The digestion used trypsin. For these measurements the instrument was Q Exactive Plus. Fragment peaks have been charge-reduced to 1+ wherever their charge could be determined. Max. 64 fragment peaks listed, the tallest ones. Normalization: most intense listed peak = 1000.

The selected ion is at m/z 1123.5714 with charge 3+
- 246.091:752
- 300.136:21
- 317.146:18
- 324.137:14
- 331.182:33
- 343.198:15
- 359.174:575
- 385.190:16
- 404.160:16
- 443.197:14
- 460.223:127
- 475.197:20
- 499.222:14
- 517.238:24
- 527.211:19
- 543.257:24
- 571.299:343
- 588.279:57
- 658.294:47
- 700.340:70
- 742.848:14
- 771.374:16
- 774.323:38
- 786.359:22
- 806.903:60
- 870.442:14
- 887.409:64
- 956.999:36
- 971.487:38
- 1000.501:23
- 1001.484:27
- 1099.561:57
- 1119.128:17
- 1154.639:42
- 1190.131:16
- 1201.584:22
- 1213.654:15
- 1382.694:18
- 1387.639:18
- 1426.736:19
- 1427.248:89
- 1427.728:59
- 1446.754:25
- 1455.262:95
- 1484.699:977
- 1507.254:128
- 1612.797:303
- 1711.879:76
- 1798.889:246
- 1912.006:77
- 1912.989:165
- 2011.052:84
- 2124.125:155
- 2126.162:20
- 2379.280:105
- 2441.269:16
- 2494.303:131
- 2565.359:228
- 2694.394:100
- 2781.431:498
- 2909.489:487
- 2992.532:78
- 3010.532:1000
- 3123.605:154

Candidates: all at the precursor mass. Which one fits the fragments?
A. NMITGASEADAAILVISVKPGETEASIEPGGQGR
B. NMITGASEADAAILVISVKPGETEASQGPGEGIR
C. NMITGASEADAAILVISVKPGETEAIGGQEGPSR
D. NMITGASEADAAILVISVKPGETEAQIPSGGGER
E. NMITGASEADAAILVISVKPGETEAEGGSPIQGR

Answer: A
How many b and y ions match? 32 for A, 30 for B, 30 for C, 30 for D and 30 for E.

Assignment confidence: high, 99%
Peaks accounted for: 3010.53 = y31; 1484.70 = y15; 246.09 = b2; 359.17 = b3; 2781.43 = y28; 2909.49 = y30; 571.30 = y6; 1612.80 = y16; 1798.89 = y18; 2565.36 = y26; 2124.13 = y21; 3123.61 = y32; 2494.30 = y25; 460.22 = b4; 2379.28 = y24; 2694.39 = y27; 1455.26 = y30^2+; 2011.05 = y20; 2992.53 = b31-NH3; 1912.01 = y19; 1711.88 = y17; 700.34 = y7; 806.90 = y16^2+; 588.28 = b6; 658.29 = b7-NH3; 1154.64 = y23^2+; 971.49 = y10; 331.18 = a3; 1446.75 = y30-NH3^2+; 517.24 = b5; 786.36 = b8-H2O; 1201.58 = y12; 1426.74 = y29^2+; 1387.64 = y14; 1382.69 = y28-NH3^2+; 317.15 = internal TGAS; 1119.13 = y22^2+; 1190.13 = y24^2+; 343.20 = internal ITGA; 742.85 = y15^2+; 443.20 = b4-NH3